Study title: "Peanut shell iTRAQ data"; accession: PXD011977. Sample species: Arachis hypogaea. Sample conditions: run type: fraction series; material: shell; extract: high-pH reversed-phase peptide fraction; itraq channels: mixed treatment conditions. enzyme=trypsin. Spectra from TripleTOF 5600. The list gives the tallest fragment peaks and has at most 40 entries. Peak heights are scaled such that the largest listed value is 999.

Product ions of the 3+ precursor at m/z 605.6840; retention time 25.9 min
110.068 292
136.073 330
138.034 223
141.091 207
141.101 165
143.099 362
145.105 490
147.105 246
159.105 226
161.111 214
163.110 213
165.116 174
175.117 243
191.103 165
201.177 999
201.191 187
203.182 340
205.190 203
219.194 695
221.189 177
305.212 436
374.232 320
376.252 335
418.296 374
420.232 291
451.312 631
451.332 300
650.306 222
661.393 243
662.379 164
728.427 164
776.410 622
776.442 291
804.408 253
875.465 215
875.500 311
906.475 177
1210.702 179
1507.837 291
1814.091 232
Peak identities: 136.073 immonium Y; 305.212 tag ion; 420.232 b1; 451.312 y1; 661.393 b4; 728.427 y3; 776.410 b5; 875.465 b6
Best hit: (+304.21)-DLGADVVINYK(+304.21)
Confidence: 0.99
PTMs: an iTRAQ 8-plex tag on the N-terminus and an iTRAQ 8-plex tag on K11 | Molecular formula: C68[13C]14H135N19[15N]2O24 | Monoisotopic mass: 1814.0399 Da | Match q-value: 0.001 | Observed mass: 1814.030 Da | Order taken from the database: L2-A4, V7-I8, N9-Y10